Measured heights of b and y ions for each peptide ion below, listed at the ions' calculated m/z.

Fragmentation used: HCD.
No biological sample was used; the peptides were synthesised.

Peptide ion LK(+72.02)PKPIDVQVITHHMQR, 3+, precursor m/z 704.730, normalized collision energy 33
175.119 : 27 (y1), 286.142 : 3 (y4^2+), 303.178 : 4 (y2),
314.207 : 29 (b2), 354.672 : 3 (y5^2+), 405.195 : 5 (y6^2+),
432.763 : 4 (b7^2+), 434.218 : 9 (y3), 461.737 : 2 (y7^2+),
482.297 : 3 (b8^2+), 511.272 : 4 (y8^2+), 546.327 : 6 (b9^2+),
571.277 : 22 (y4), 624.835 : 4 (y10^2+), 682.349 : 11 (y11^2+),
708.336 : 20 (y5), 738.891 : 4 (y12^2+), 787.417 : 100 (y13^2+),
809.384 : 45 (y6), 851.464 : 10 (y14^2+), 864.519 : 3 (b7),
899.991 : 57 (y15^2+), 922.468 : 36 (y7), 963.587 : 3 (b8),
1021.536 : 19 (y8), 1091.646 : 6 (b9), 1149.595 : 19 (y9),
1248.663 : 9 (y10), 1363.690 : 10 (y11), 1573.827 : 10 (y13)

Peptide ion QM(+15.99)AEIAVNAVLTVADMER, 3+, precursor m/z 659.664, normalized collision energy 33
175.119 : 33 (y1), 276.101 : 4 (b2), 304.162 : 4 (y2),
347.138 : 3 (b3), 360.671 : 2 (y6^2+), 435.202 : 31 (y3),
476.181 : 8 (b4), 550.229 : 22 (y4), 589.265 : 15 (b5),
621.266 : 53 (y5), 660.302 : 51 (b6), 720.334 : 42 (y6),
759.371 : 25 (b7), 821.382 : 100 (y7), 873.413 : 17 (b8),
934.466 : 88 (y8), 944.451 : 19 (b9), 1033.535 : 18 (y9),
1043.519 : 4 (b10), 1104.572 : 5 (y10), 1218.615 : 6 (y11)

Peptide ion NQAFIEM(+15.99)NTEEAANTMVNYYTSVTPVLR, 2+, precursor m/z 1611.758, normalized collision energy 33
175.119 : 28 (y1), 243.109 : 75 (b2), 288.203 : 13 (y2),
314.146 : 100 (b3), 461.214 : 43 (b4), 484.324 : 73 (y4),
574.298 : 14 (b5), 585.372 : 61 (y5), 684.440 : 10 (y6),
703.341 : 13 (b6), 771.472 : 44 (y7), 872.520 : 36 (y8),
1035.583 : 38 (y9), 1198.647 : 23 (y10), 1312.690 : 40 (y11),
1411.758 : 14 (y12)

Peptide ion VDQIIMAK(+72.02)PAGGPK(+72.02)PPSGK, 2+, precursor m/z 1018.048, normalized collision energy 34
147.113 : 2 (y1), 204.134 : 2 (y2), 215.103 : 4 (b2),
291.166 : 2 (y3), 343.161 : 36 (b3), 388.219 : 8 (y4),
456.245 : 17 (b4), 485.272 : 100 (y5), 569.329 : 6 (b5),
685.388 : 1 (y6), 700.370 : 3 (b6), 771.407 : 3 (b7),
782.441 : 7 (y7), 839.462 : 8 (y8), 896.484 : 12 (y9),
967.521 : 5 (y10), 971.523 : 3 (b8), 1064.573 : 88 (y11),
1264.690 : 16 (y12), 1335.727 : 12 (y13), 1466.767 : 14 (y14),
1579.851 : 6 (y15)

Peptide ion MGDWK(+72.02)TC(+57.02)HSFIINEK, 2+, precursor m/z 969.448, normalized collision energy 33
147.113 : 75 (y1), 276.155 : 28 (y2), 304.096 : 56 (b3),
390.198 : 100 (y3), 503.282 : 94 (y4), 616.366 : 25 (y5),
690.292 : 18 (b5), 774.852 : 24 (b12^2+), 817.903 : 17 (y12^2+),
850.467 : 38 (y7)

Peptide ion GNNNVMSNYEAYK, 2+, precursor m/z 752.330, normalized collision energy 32
147.113 : 32 (y1), 172.072 : 20 (b2), 286.115 : 11 (b3),
310.176 : 16 (y2), 381.213 : 26 (y3), 400.158 : 17 (b4),
499.226 : 21 (b5), 510.256 : 18 (y4), 630.266 : 1 (b6),
673.319 : 12 (y5), 717.298 : 1 (b7), 787.362 : 12 (y6),
831.341 : 1 (b8), 874.394 : 49 (y7), 994.405 : 1 (b9),
1005.435 : 100 (y8), 1104.503 : 24 (y9), 1123.447 : 1 (b10),
1218.546 : 7 (y10), 1332.589 : 1 (y11)

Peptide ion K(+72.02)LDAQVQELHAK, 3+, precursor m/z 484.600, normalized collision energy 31
147.113 : 25 (y1), 178.108 : 2 (y3^2+), 218.150 : 32 (y2),
234.650 : 2 (y4^2+), 250.639 : 1 (b4^2+), 299.171 : 6 (y5^2+),
314.207 : 45 (b2), 314.669 : 17 (b5^2+), 355.209 : 74 (y3),
363.201 : 15 (y6^2+), 364.203 : 17 (b6^2+), 412.735 : 9 (y7^2+),
428.232 : 2 (b7^2+), 429.234 : 66 (b3), 468.293 : 66 (y4),
476.764 : 2 (y8^2+), 492.753 : 1 (b8^2+), 500.271 : 66 (b4),
512.283 : 11 (y9^2+), 569.796 : 14 (y10^2+), 597.336 : 87 (y5),
617.825 : 6 (b10^2+), 626.338 : 5 (y11^2+), 628.330 : 85 (b5),
725.394 : 100 (y6), 727.398 : 21 (b6), 824.462 : 33 (y7),
855.457 : 3 (b7), 952.521 : 7 (y8), 984.500 : 1 (b8),
1023.558 : 4 (y9), 1138.585 : 1 (y10)

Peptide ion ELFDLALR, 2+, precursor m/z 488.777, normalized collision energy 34
175.119 : 56 (y1), 243.134 : 19 (b2), 288.203 : 19 (y2),
294.179 : 2 (y5^2+), 359.240 : 51 (y3), 472.324 : 90 (y4),
587.351 : 100 (y5), 734.420 : 98 (y6), 847.504 : 6 (y7)

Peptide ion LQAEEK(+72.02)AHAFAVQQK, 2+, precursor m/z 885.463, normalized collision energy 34
147.113 : 29 (y1), 242.150 : 100 (b2), 275.171 : 30 (y2),
313.187 : 33 (b3), 403.230 : 22 (y3), 442.230 : 8 (b4),
502.298 : 24 (y4), 571.272 : 11 (b5), 573.336 : 30 (y5),
664.852 : 8 (y11^2+), 720.404 : 35 (y6), 764.891 : 17 (y13^2+),
771.388 : 8 (b6), 791.441 : 46 (y7), 812.410 : 5 (b14^2+),
828.921 : 5 (y14^2+), 842.425 : 12 (b7), 928.500 : 50 (y8),
979.484 : 26 (b8), 999.537 : 46 (y9), 1050.521 : 30 (b9),
1197.590 : 35 (b10), 1199.653 : 26 (y10), 1268.627 : 28 (b11),
1328.696 : 17 (y11), 1367.695 : 33 (b12), 1457.738 : 18 (y12),
1495.754 : 14 (b13), 1528.775 : 37 (y13)

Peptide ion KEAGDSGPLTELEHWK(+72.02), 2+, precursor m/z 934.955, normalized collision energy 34
110.071 : 9 (immonium H), 258.145 : 3 (b2), 329.182 : 2 (b3),
405.213 : 3 (y2), 784.399 : 100 (y5), 913.441 : 10 (y6),
1014.489 : 18 (y7), 1127.573 : 15 (y8)

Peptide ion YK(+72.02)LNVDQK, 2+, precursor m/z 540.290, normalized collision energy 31
147.113 : 43 (y1), 275.171 : 38 (y2), 296.160 : 1 (b4^2+),
358.701 : 1 (y6^2+), 364.187 : 76 (b2), 390.198 : 25 (y3),
403.208 : 2 (b6^2+), 458.759 : 8 (y7^2+), 467.237 : 1 (b7^2+),
477.271 : 9 (b3), 489.267 : 22 (y4), 591.314 : 6 (b4),
603.310 : 36 (y5), 690.382 : 6 (b5), 716.394 : 100 (y6),
805.409 : 7 (b6), 916.510 : 26 (y7)

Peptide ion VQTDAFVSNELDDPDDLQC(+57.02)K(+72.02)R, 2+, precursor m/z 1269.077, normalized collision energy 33
175.119 : 65 (y1), 228.134 : 100 (b2), 444.209 : 66 (b4),
515.246 : 36 (b5), 662.314 : 69 (b6)

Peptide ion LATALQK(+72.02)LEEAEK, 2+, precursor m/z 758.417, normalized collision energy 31
147.113 : 80 (y1), 185.128 : 100 (b2), 276.155 : 33 (y2),
286.176 : 71 (b3), 347.193 : 29 (y3), 357.213 : 83 (b4),
456.282 : 2 (b8^2+), 470.297 : 64 (b5), 476.235 : 43 (y4),
523.772 : 9 (y8^2+), 580.314 : 15 (y9^2+), 598.356 : 9 (b6),
605.278 : 81 (y5), 620.843 : 3 (b11^2+), 666.356 : 18 (y11^2+),
701.875 : 14 (y12^2+), 718.362 : 83 (y6), 798.472 : 14 (b7),
911.556 : 1 (b8), 918.478 : 97 (y7), 1046.536 : 24 (y8),
1159.620 : 9 (y9)